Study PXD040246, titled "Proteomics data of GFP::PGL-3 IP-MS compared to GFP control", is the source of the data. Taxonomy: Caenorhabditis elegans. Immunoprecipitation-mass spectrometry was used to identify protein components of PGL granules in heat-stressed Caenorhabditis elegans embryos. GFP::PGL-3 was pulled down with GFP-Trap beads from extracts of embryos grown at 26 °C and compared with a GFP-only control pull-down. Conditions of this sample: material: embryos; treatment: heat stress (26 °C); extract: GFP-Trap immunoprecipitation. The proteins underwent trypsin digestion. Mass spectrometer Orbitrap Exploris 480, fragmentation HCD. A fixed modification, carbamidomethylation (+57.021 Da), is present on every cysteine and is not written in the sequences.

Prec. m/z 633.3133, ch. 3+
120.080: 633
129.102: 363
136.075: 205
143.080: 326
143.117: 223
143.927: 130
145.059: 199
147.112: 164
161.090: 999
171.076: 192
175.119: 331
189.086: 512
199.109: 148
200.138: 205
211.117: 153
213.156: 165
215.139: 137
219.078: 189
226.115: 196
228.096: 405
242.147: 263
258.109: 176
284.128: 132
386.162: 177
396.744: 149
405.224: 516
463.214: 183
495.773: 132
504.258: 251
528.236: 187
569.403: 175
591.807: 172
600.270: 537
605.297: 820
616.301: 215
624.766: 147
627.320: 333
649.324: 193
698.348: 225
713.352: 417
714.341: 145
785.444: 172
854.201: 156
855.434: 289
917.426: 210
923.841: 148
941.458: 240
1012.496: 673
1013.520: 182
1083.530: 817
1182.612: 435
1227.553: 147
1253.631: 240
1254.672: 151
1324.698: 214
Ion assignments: 129.102 = y1-H2O, 143.080 = AA internal, 145.059 = SG internal, 147.112 = y1, 161.090 = a2, 171.076 = b2-H2O, 189.086 = b2, 228.096 = b3-H2O, 242.147 = AAV internal, 258.109 = ADA internal, 463.214 = y4, 591.807 = y11++, 600.270 = y5, 627.320 = y12++, 698.348 = y14++, 713.352 = y6, 855.434 = y18++, 941.458 = y8, 1012.496 = y9, 1083.530 = y10, 1182.612 = y11, 1253.631 = y12, 1324.698 = y13
Best hit: TSGADAAAAVAADIIHNSDK (0.99)
PTMs: none
Chemical formula: C78H128N24O31
Calculated monoisotopic mass: 1896.9177 Da
Precursor mass error: +0.2 ppm
Share of listed intensity explained: 54%
Cleavages seen: 12 of 19
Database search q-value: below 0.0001
Protein: Eukaryotic translation initiation factor 5 (C37C3.2, Q22918)
Species: Caenorhabditis elegans
Order taken from the database: T1-S2, G3-A6, D13-I14, N17-D19